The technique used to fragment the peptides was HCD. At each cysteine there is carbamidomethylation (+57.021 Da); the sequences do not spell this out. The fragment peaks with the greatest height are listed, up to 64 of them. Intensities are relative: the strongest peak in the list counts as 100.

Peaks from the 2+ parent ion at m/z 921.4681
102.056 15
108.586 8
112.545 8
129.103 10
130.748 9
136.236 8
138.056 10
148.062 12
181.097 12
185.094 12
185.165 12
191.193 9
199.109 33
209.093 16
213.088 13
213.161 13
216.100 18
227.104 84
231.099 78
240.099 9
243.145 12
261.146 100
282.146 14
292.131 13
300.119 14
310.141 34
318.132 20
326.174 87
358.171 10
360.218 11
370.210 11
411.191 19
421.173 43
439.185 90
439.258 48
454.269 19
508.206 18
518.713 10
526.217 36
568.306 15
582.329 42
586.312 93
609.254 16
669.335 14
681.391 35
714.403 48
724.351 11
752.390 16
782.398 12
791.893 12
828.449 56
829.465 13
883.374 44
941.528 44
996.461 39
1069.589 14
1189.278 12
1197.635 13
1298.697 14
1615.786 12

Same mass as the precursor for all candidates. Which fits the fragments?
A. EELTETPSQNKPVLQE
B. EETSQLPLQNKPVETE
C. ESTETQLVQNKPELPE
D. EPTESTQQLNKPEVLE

D

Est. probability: 99%
Assignments:
ion	m/z
a1	102.056
y1	148.062
int(VL-CO)	185.165
a2	199.109
b2-H2O	209.093
int(TE-H2O)	213.088
int(VL)	213.161
b2	227.104
int(TE)	231.099
int(NK)	243.145
y2	261.146
int(TES-H2O)	300.119
b3-H2O	310.141
int(TES)	318.132
int(PEV)	326.174
int(TQQ)	358.171
y3	360.218
int(QQL)	370.210
b4-H2O	439.185
int(PEVL)	439.258
int(KPEV)	454.269
b5-H2O	526.217
y5-H2O	568.306
y5	586.312
y6	714.403
b14-H2O^2	782.398
y7	828.449
b8-H2O	883.374
y8	941.528
b9-H2O	996.461
y9	1069.589
y10	1197.635
y11	1298.697
y14	1615.786